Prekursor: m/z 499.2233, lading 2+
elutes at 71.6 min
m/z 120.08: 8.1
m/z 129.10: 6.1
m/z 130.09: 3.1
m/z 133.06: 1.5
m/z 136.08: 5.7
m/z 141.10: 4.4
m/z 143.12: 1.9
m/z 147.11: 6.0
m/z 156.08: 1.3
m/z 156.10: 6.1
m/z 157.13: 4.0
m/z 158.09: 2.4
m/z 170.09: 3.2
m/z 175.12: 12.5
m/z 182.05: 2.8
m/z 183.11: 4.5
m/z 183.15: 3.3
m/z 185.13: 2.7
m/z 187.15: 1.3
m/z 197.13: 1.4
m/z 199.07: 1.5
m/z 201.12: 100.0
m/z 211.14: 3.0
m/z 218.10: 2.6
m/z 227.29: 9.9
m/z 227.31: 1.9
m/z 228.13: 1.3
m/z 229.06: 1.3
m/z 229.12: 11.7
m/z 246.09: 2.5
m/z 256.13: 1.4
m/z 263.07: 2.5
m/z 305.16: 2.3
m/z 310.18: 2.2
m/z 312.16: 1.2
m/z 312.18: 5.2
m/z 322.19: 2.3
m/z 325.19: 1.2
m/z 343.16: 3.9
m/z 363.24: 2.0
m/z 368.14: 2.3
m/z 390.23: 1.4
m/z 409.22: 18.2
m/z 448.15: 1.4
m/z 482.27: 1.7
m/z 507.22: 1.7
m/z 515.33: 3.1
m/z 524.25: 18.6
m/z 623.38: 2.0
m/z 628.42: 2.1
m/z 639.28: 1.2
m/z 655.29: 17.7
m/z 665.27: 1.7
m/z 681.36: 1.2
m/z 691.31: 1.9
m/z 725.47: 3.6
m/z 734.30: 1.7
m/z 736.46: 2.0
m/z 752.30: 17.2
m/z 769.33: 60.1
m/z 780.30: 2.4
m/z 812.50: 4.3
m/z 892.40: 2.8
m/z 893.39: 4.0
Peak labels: 175.12 y1, 322.19 y2, 409.22 y3, 524.25 y4, 655.29 y5, 769.33 y6, 229.12 b2, 343.16 b3, 158.09 y1-NH3, 305.16 y2-NH3, 507.22 y4-NH3, 752.30 y6-NH3, 201.12 a2, 218.10 internal NM-CO, 228.13 internal IN, 246.09 internal NM, 448.15 internal NMDS, 120.08 imm F
Putative peptide: DINMDSFR [99%]
Elemental formula: C41H64N12O15S; Calculated monoisotopic mass: 996.4335 Da; Mass error: -1.4 ppm; Intensity explained: 68%; Bond coverage: 6 of 7; Order taken from the database: D1-I2

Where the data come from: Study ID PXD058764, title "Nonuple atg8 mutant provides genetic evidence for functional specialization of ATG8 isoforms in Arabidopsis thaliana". The sample is from Arabidopsis thaliana. Experimental condition: strain: Col-0; material: seedlings, 7-day-old; extract: streptavidin pull-down of biotinylated proteins, on-bead trypsin digest. Enzymatic digestion was performed using trypsin. Fragmentation by HCD; spectra measured on Orbitrap Exploris 480.